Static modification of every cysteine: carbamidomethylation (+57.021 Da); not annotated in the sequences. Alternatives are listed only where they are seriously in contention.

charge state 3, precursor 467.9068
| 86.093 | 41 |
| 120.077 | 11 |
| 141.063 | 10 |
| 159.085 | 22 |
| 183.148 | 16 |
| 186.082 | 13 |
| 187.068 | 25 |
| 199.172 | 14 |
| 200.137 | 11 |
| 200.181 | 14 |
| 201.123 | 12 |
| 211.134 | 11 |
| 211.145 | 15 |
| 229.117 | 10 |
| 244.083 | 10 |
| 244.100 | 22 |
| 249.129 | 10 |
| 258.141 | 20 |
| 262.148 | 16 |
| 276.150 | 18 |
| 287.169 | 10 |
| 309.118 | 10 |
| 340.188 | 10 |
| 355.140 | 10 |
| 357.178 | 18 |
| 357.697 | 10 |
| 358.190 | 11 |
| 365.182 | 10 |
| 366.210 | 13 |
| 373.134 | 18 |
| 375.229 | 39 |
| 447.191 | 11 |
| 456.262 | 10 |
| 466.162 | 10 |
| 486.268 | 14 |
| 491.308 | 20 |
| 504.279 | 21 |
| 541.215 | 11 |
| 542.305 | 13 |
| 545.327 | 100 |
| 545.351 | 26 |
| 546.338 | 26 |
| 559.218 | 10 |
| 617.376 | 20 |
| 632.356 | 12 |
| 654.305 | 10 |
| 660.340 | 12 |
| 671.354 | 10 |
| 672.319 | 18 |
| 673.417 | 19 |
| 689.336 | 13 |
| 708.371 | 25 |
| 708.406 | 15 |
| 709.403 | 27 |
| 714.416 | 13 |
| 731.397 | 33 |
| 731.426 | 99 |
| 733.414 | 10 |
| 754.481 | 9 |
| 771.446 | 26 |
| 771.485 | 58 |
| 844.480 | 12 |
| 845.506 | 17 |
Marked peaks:
y(5) 545.33
Imm-L/I 86.09
y(3) 375.23
y(6) 731.40
b(2) 187.07
y(2)-H2O 258.14
y(2) 276.15
b(4) 373.13
y(6)++ 366.21
y(7) 844.48
y(3)-NH3 358.19
y(6)-NH3++ 357.70
Peptide matches: {"GEGEGQIWGLVEK": "99%"}
Modifications: none; Molecular formula: C62H96N16O21; Calculated mass: 1400.6936 Da; Error: +3.5 ppm; Explained intensity: 28%; Protein: Nestin (NES, P48681); Species: Homo sapiens; Order not shown by the fragments: G1-E2, G3-E4, G5-Q6, G9-L10, E12-K13

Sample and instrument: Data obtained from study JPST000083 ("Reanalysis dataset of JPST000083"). The sample analysed here came from Homo sapiens. Sample conditions: strain: 414C2 induced pluripotent stem cell line; material: cells. enzyme=trypsin. The spectra were recorded on TripleTOF 5600.